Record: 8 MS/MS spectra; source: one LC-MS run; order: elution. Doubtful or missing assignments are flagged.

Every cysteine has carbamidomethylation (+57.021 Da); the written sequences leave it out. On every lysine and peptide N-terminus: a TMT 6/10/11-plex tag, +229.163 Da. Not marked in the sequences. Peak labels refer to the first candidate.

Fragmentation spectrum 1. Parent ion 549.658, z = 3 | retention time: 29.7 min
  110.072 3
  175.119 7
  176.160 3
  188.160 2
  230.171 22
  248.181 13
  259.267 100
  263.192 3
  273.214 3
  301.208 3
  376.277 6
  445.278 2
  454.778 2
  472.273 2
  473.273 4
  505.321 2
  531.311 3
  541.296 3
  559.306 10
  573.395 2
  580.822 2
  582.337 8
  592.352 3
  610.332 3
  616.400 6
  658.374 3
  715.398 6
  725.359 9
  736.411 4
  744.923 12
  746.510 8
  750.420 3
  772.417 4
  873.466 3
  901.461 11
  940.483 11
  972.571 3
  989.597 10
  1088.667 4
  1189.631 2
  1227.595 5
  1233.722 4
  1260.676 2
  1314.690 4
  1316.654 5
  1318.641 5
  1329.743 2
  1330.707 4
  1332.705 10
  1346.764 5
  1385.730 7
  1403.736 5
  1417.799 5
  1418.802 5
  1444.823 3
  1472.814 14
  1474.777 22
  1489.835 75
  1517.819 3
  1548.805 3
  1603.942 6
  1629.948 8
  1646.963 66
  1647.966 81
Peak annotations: [(175.119, "y1"), (746.510, "y4"), (989.597, "y7"), (1088.667, "y8"), (1346.764, "y11"), (301.208, "b1"), (472.273, "b3"), (559.306, "b4"), (658.374, "b5"), (715.398, "b6"), (772.417, "b7"), (901.461, "b8"), (616.400, "y3-NH3"), (972.571, "y7-NH3"), (1329.743, "y11-NH3"), (541.296, "b4-H2O"), (273.214, "a1"), (531.311, "a4"), (873.466, "a8"), (1646.963, "prec"), (230.171, "tag ion"), (1647.966, "prec 13C")]
ID: ANGSVGGEITKR
Assignment confidence: good, 90%
Calculated monoisotopic mass: 1645.9517 Da
Share of listed intensity explained: 40%
Cleavages seen: 8 of 11
Order not shown by the fragments: N2-G3, I9-K11

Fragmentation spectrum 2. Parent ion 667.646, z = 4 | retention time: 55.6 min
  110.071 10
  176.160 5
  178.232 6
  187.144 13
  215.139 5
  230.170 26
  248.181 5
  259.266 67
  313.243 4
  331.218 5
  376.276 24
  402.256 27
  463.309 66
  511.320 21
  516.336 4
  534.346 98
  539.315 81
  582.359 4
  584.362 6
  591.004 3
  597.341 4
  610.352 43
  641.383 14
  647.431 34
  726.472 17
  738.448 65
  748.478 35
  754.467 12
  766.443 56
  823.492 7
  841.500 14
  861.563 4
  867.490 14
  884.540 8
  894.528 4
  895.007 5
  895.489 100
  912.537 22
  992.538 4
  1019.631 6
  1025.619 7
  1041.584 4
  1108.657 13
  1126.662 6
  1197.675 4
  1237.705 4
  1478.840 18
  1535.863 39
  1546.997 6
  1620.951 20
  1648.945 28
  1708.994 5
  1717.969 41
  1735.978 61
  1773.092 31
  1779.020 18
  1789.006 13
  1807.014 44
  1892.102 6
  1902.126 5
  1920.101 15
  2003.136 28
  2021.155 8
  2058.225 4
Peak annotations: [(376.276, "y1"), (463.309, "y2"), (534.346, "y3"), (647.431, "y4"), (748.478, "y5"), (861.563, "y6"), (1019.631, "y8"), (1546.997, "y11"), (516.336, "y11^3"), (1773.092, "y13"), (1902.126, "y14"), (2058.225, "y16"), (331.218, "b1"), (402.256, "b2"), (539.315, "b3"), (610.352, "b4"), (766.443, "b6"), (895.489, "b7"), (992.538, "b8"), (1478.840, "b10"), (1535.863, "b11"), (1648.945, "b12"), (1735.978, "b13"), (1807.014, "b14"), (1920.101, "b15"), (2021.155, "b16"), (1717.969, "b13-H2O"), (1789.006, "b14-H2O"), (895.007, "b14-H2O^2"), (2003.136, "b16-H2O"), (511.320, "a3"), (582.359, "a4"), (738.448, "a6"), (867.490, "a7"), (1620.951, "a12"), (1779.020, "a14"), (1892.102, "a15"), (187.144, "internal IT-CO"), (215.139, "internal IT"), (584.362, "internal PEK"), (641.383, "internal PEKG"), (754.467, "internal PEKGI"), (841.500, "internal PEKGIS"), (110.071, "imm. H"), (230.170, "tag ion")]
ID: TAHAGVEPEKGISAITIASK
Assignment confidence: firm, 99%
Calculated monoisotopic mass: 2666.5576 Da
Share of listed intensity explained: 86%
Cleavages seen: 18 of 19
From protein: Uncharacterized protein YqjE (yqjE, P54542)
Organism: Bacillus subtilis
Order not shown by the fragments: G5-V6

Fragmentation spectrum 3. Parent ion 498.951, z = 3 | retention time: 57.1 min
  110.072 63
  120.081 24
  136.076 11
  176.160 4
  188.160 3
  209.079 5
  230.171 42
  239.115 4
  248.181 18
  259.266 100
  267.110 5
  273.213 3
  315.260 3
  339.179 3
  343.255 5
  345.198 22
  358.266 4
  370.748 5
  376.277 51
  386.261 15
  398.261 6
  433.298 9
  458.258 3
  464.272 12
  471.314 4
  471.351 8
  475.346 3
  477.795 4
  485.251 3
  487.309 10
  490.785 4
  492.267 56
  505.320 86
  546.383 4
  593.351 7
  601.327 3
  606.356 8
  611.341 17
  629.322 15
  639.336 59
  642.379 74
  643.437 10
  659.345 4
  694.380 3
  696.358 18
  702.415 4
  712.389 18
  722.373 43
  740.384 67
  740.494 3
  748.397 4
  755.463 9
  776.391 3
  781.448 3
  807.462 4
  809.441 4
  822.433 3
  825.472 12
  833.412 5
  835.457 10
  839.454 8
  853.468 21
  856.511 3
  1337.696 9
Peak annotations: [(376.277, "y1"), (505.320, "y2"), (642.379, "y3"), (755.463, "y4"), (856.511, "y5"), (345.198, "b1"), (492.267, "b2"), (639.336, "b3"), (740.384, "b4"), (853.468, "b5"), (358.266, "y1-H2O"), (487.309, "y2-H2O"), (722.373, "b4-H2O"), (835.457, "b5-H2O"), (464.272, "a2"), (611.341, "a3"), (712.389, "a4"), (825.472, "a5"), (239.115, "internal HE-CO"), (267.110, "internal HE"), (110.072, "imm. H"), (120.081, "imm. F"), (230.171, "tag ion")]
ID: DFFTLHEK
Assignment confidence: firm, 99%
Calculated monoisotopic mass: 1493.8284 Da
Share of listed intensity explained: 68%
Cleavages seen: 7 of 7
From protein: General stress protein 20U (dps, P80879)
Organism: Bacillus subtilis
Order not shown by the fragments: none

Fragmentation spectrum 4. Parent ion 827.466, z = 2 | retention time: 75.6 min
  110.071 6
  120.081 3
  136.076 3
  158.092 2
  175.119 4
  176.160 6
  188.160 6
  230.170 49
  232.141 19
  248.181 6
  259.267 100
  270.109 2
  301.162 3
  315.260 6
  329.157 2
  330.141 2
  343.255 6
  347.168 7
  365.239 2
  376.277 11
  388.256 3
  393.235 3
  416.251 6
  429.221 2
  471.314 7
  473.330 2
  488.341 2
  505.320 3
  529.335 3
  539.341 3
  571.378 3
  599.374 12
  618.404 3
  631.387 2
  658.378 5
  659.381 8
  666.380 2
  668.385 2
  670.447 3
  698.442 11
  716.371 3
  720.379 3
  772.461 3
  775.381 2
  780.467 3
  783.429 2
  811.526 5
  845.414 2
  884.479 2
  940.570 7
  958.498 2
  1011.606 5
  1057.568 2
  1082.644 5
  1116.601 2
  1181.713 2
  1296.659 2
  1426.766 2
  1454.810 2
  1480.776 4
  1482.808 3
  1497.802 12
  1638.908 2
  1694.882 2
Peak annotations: [(376.277, "y1"), (539.341, "y2"), (668.385, "y3"), (416.251, "b1"), (529.335, "b2"), (658.378, "b3"), (388.256, "a1"), (136.076, "imm. Y"), (230.170, "tag ion")]
ID: WLEITNEYK
Assignment confidence: good, 90%
Calculated monoisotopic mass: 1652.9180 Da
Share of listed intensity explained: 21%
Cleavages seen: 6 of 8
From protein: Spore coat protein P (cotP, P96698)
Organism: Bacillus subtilis
Order not shown by the fragments: I4-N6

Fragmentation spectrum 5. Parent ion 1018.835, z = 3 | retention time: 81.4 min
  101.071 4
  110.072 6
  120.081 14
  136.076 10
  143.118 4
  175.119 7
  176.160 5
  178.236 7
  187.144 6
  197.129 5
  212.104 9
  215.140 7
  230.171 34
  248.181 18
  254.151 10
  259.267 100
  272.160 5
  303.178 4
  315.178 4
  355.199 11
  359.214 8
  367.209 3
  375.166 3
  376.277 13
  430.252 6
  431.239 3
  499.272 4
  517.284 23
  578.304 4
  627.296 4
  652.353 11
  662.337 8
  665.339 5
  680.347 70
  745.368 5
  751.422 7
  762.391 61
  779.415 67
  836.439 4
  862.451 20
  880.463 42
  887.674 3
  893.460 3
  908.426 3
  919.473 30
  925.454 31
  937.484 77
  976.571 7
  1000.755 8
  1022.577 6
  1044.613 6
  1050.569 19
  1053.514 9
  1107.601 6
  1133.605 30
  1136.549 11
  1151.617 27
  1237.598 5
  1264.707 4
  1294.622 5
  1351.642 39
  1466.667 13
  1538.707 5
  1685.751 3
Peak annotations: [(359.214, "b1"), (430.252, "b2"), (517.284, "b3"), (680.347, "b4"), (779.415, "b5"), (880.463, "b6"), (937.484, "b7"), (1050.569, "b8"), (1151.617, "b9"), (1264.707, "b10"), (499.272, "b3-H2O"), (662.337, "b4-H2O"), (862.451, "b6-H2O"), (919.473, "b7-H2O"), (1133.605, "b9-H2O"), (652.353, "a4"), (751.422, "a5"), (1022.577, "a8"), (187.144, "internal IT-CO"), (197.129, "internal IT-H2O"), (215.140, "internal IT"), (254.151, "internal TGI-H2O"), (272.160, "internal TGI"), (101.071, "imm. Q"), (120.081, "imm. F"), (136.076, "imm. Y"), (230.171, "tag ion")]
ID: EASYVTGITLFADGGMTQYPSFQAGRG with an M+1 precursor
Assignment confidence: tentative, 60%
Other possibilities: EASYVTGITLFADGGM[+15.9949]TLYPSFQAGRG - speculative, 30%
Different peptides fit this precursor.

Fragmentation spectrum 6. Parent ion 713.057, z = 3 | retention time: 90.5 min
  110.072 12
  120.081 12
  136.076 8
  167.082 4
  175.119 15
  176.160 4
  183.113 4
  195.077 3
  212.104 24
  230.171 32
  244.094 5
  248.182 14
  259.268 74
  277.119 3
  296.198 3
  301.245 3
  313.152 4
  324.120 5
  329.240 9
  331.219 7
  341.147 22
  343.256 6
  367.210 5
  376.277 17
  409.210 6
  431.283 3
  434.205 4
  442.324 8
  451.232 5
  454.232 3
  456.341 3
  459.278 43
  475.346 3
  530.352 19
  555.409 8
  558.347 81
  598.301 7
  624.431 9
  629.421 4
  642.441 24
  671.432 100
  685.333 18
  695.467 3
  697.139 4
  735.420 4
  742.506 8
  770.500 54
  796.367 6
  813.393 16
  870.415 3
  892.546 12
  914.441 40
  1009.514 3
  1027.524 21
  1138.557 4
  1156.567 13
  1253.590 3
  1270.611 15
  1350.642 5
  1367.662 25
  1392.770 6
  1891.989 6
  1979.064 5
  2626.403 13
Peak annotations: [(175.119, "y1"), (451.232, "y3"), (598.301, "y4"), (685.333, "y5"), (813.393, "y6"), (914.441, "y7"), (1027.524, "y8"), (1156.567, "y9"), (1270.611, "y10"), (1367.662, "y11"), (331.219, "b1"), (459.278, "b2"), (558.347, "b3"), (671.432, "b4"), (770.500, "b5"), (434.205, "y3-NH3"), (796.367, "y6-NH3"), (1009.514, "y8-H2O"), (1138.557, "y9-H2O"), (1253.590, "y10-NH3"), (1350.642, "y11-NH3"), (431.283, "a2"), (530.352, "a3"), (742.506, "a5"), (212.104, "internal PN"), (244.094, "internal NE"), (277.119, "internal FE"), (341.147, "internal PNE"), (454.232, "internal PNEL"), (120.081, "imm. F"), (230.171, "tag ion")]
ID: TQVLVPNELTQSFFER
Assignment confidence: firm, 99%
Calculated monoisotopic mass: 2136.1418 Da
Share of listed intensity explained: 68%
Cleavages seen: 14 of 15
From protein: Protein RibT (ribT, P17622)
Organism: Bacillus subtilis
Order not shown by the fragments: F14-E15

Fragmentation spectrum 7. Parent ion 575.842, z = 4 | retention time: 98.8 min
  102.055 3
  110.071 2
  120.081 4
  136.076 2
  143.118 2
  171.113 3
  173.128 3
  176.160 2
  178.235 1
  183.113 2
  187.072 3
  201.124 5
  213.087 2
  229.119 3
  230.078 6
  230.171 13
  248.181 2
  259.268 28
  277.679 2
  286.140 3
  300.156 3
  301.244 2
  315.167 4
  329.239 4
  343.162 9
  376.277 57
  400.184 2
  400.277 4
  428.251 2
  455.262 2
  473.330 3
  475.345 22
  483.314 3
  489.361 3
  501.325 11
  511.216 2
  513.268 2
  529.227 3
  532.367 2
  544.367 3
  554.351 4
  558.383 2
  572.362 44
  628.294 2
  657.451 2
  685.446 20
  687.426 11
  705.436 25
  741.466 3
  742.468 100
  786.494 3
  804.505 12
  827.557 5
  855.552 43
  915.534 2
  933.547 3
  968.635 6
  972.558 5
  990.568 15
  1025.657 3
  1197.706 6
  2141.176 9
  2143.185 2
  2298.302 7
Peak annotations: [(376.277, "y1"), (475.345, "y2"), (705.436, "y4"), (804.505, "y5"), (933.547, "y6"), (990.568, "y7"), (329.239, "b1"), (400.277, "b2"), (501.325, "b3"), (572.362, "b4"), (685.446, "b5"), (742.468, "b6"), (855.552, "b7"), (968.635, "b8"), (1025.657, "b9"), (1197.706, "b11"), (558.383, "y3-H2O"), (687.426, "y4-H2O"), (786.494, "y5-H2O"), (915.534, "y6-H2O"), (972.558, "y7-H2O"), (483.314, "b3-H2O"), (554.351, "b4-H2O"), (301.244, "a1"), (473.330, "a3"), (544.367, "a4"), (657.451, "a5"), (827.557, "a7"), (143.118, "internal IG-CO"), (171.113, "internal IG"), (173.128, "internal TV-CO"), (183.113, "internal TV-H2O"), (187.072, "internal GE"), (201.124, "internal TV"), (229.119, "internal DI"), (230.078, "internal GGD"), (286.140, "internal GDI"), (300.156, "internal IGE"), (343.162, "internal LGGD"), (102.055, "imm. E"), (230.171, "tag ion")]
ID: VATAIGLLGGDIGEVETVK
Assignment confidence: firm, 99%
Calculated monoisotopic mass: 2299.3405 Da
Share of listed intensity explained: 85%
Cleavages seen: 16 of 18
From protein: NAD-dependent malic enzyme 1 (mleA, P54572)
Organism: Bacillus subtilis
Order not shown by the fragments: G10-D11, E16-T17

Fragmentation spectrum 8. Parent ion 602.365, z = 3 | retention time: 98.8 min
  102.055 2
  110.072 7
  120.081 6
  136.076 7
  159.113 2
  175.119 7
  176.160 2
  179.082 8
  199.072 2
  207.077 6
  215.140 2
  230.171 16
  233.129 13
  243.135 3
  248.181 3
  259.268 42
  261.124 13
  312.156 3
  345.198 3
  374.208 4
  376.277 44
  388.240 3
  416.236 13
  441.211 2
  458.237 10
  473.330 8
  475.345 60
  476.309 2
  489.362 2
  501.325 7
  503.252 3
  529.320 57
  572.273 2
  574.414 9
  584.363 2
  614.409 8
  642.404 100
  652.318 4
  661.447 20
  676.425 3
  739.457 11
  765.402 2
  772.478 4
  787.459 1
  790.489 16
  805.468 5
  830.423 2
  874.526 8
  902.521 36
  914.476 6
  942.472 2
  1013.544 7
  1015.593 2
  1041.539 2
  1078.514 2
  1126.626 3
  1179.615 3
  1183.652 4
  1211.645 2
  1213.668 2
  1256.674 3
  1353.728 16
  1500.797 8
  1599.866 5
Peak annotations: [(376.277, "y1"), (475.345, "y2"), (574.414, "y3"), (661.447, "y4"), (790.489, "y5"), (345.198, "b1"), (416.236, "b2"), (529.320, "b3"), (642.404, "b4"), (739.457, "b5"), (902.521, "b6"), (772.478, "y5-H2O"), (1213.668, "b9-H2O"), (388.240, "a2"), (501.325, "a3"), (614.409, "a4"), (874.526, "a6"), (215.140, "internal IE-CO"), (233.129, "internal PY-CO"), (243.135, "internal IE"), (261.124, "internal PY"), (374.208, "internal IPY"), (503.252, "internal PYIE"), (102.055, "imm. E"), (136.076, "imm. Y"), (230.171, "tag ion")]
ID: DALIPYIESVVK
Assignment confidence: firm, 99%
Calculated monoisotopic mass: 1804.0752 Da
Share of listed intensity explained: 70%
Cleavages seen: 11 of 11
From protein: Ribosome maturation factor RimM (rimM, O31740)
Organism: Bacillus subtilis
Order not shown by the fragments: none

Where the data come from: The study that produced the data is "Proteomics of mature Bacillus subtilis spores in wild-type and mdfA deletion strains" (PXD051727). Origin (species): Bacillus subtilis PY79. The protease used was trypsin. Spectrometer: Orbitrap Fusion.